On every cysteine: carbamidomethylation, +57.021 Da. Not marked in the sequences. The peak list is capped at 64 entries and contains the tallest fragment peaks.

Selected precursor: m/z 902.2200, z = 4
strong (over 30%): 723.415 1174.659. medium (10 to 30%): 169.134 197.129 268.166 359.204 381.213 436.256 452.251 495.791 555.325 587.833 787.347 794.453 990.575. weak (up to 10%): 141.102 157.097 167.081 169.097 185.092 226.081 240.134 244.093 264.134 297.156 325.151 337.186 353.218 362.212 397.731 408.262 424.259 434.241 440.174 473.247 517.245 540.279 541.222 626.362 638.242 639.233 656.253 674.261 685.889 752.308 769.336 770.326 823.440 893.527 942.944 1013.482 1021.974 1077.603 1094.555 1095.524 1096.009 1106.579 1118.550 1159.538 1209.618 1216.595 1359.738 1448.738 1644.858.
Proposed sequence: ENVDTDLPGSLGQSEEKPVPAAPVPSPVAPAPVPSR picked at isotope +1
Certainty: very likely
Close rivals: nothing close
Modified residues: none
Calculated mass: 3603.8421 Da
Species: Homo sapiens
Neutral mass: 3604.851 Da (M+1 peak)
Identified fragments:
723.415 y7
1174.659 y12
452.251 internal-PSPVA
587.833 y12²⁺
794.453 y8
268.166 internal-LPG
555.325 y5
169.134 internal-PV-CO
495.791 y10²⁺
787.347 b7
197.129 internal-PV
990.575 y10
359.204 y3
436.256 internal-PVPAA
381.213 internal-PVPS
770.326 b7-NH3
169.097 internal-PA
240.134 internal-PAA
185.092 internal-PS
769.336 b7-H2O
656.253 b6-H2O
141.102 internal-PA-CO
541.222 b5-H2O
626.362 y6
1077.603 y11
893.527 y9
397.731 y8²⁺
157.097 internal-PS-CO
674.261 b6
440.174 b4-H2O
325.151 b3-H2O
337.186 internal-PAAP
244.093 b2
540.279 internal-PGSLGQ
362.212 y7²⁺
167.081 internal-PS-H2O
685.889 y14²⁺
226.081 b2-H2O

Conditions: The biological material was derived from Homo sapiens. Fragmentation by HCD.